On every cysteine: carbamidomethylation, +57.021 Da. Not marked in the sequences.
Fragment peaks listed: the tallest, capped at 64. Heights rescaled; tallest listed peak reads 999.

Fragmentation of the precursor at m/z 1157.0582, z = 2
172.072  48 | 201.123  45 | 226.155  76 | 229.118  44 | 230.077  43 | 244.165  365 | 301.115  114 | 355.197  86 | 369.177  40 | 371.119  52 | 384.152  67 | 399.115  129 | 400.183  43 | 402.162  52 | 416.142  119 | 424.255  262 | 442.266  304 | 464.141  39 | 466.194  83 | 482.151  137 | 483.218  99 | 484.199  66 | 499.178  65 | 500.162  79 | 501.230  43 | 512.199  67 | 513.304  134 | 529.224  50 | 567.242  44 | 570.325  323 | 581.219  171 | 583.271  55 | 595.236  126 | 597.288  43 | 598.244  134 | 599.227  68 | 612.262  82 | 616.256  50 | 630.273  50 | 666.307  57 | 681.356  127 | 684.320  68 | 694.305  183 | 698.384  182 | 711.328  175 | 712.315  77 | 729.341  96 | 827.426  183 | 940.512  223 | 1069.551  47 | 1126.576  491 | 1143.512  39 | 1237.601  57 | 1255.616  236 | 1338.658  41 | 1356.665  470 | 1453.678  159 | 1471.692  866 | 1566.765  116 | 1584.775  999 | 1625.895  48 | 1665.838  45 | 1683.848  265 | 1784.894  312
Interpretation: IDNGETVLDTEGELEQGAPTPK
P(correct): 99%
Runners-up: n/a
Explained intensity: 79% | Cleavages seen: 17 of 21 | From protein: Uncharacterized protein (LOC112287633, A0A7I4A193) | Residues: 1291-1312 | Observed mass: 2312.102 Da | Order not fixed by the main ion series: I1-D2, N3-G4, P19-T20, P21-K22
Explained peaks: internal-NG at 172.072, a2 at 201.123, y2-18 at 226.155, b2 at 229.118, internal-DN at 230.077, y2 at 244.165, internal-NGE at 301.115, b4 at 400.183, internal-NGET at 402.162, internal-DNGE at 416.142, y4-18 at 424.255, y4 at 442.266, a5 at 501.230, b5-17 at 512.199, y5 at 513.304, b5 at 529.224, y6 at 570.325, b6-18 at 612.262, b6 at 630.273, y7-17 at 681.356, y7 at 698.384, b7-18 at 711.328, b7-17 at 712.315, b7 at 729.341, y8 at 827.426, y9 at 940.512, y10 at 1069.551, y11 at 1126.576, y12-18 at 1237.601, y12 at 1255.616, y13-18 at 1338.658, y13 at 1356.665, y14-18 at 1453.678, y14 at 1471.692, y15-18 at 1566.765, y15 at 1584.775, y16-18 at 1665.838, y16 at 1683.848, y17 at 1784.894

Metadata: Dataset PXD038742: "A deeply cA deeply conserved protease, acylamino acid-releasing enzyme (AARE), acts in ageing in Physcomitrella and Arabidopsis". Recorded for this sample: organism: Physcomitrella patens. Cleavage enzyme: trypsin. MS instrument: Q Exactive.